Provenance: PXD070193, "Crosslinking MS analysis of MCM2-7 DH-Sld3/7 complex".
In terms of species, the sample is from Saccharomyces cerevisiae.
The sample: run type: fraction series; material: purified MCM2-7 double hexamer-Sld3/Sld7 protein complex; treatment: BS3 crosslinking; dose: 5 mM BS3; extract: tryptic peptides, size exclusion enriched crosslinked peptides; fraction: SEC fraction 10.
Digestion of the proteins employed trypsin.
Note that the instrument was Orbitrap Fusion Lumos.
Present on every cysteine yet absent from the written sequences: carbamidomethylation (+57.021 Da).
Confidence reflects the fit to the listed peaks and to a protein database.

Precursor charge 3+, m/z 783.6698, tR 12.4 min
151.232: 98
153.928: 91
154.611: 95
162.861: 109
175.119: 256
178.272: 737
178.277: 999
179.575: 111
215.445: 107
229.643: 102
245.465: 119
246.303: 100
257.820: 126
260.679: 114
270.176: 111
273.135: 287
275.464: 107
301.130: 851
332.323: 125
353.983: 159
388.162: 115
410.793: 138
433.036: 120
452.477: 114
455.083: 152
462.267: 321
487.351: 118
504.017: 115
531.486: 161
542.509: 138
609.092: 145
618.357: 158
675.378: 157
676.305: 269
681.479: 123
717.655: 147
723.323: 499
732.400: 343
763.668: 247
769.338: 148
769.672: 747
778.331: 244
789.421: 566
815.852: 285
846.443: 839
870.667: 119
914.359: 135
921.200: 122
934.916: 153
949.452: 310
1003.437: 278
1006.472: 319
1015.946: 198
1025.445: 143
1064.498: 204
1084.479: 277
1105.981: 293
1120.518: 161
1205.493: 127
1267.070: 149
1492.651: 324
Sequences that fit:
  HYSS[Phospho]SRSGGGGGGGGCGGGGGVSSLR isolated at M+2 (confidence 40%)
  HYSSS[Phospho]RSGGGGGGGGCGGGGGVSSLR isolated at M+2 (confidence 25%)
  HYSSSRS[Phospho]GGGGGGGGCGGGGGVSSLR isolated at M+2 (confidence 20%)
Too few site-determining ions to place the modification firmly.
From protein: Keratin, type I cytoskeletal 10 (KRT10, P13645)
Residues: 10-35
Taxon: Homo sapiens
Fragment assignments under the best match: 175.12 y1, 273.14 a2, 301.13 b2, 388.16 b3, 462.27 y4, 618.36 y6, 675.38 y7, 732.40 y8, 789.42 y9, 846.44 y10, 1006.47 y11, 1120.52 y13